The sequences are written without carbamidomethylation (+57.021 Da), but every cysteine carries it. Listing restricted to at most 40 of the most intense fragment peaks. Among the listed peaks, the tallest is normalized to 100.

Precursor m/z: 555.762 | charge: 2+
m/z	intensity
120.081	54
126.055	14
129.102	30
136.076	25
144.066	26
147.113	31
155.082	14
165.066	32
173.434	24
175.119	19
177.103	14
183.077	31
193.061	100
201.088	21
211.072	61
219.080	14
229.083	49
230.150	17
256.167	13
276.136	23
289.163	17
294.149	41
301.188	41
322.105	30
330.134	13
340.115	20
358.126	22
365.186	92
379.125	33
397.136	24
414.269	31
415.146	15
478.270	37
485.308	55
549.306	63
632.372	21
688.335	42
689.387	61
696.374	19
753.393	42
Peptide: (ac)-EGEGFAIAM(ox)K
Conf.: 0.80
Other contenders: none in contention
Measured neutral mass: 1109.509 Da
Assigned peaks: [(147.11, "y1"), (294.15, "y2"), (365.19, "y3"), (478.27, "y4"), (549.31, "y5"), (696.37, "y6"), (753.39, "y7"), (229.08, "b2"), (358.13, "b3"), (415.15, "b4"), (129.10, "y1-H2O"), (230.15, "y2-CH4SO"), (276.14, "y2-H2O"), (301.19, "y3-CH4SO"), (414.27, "y4-CH4SO"), (485.31, "y5-CH4SO"), (632.37, "y6-CH4SO"), (211.07, "b2-H2O"), (340.12, "b3-H2O"), (397.14, "b4-H2O"), (144.07, "a1"), (201.09, "a2"), (330.13, "a3"), (219.08, "internal AM(ox)"), (256.17, "internal AIA"), (120.08, "Imm-F")]

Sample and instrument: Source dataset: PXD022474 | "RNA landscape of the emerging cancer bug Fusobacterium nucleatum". Species sampled: Fusobacterium nucleatum subsp. nucleatum ATCC 23726. The sample: strain: ATCC 23726. Protease for the digest: trypsin. Data were collected with HCD fragmentation on Orbitrap Fusion.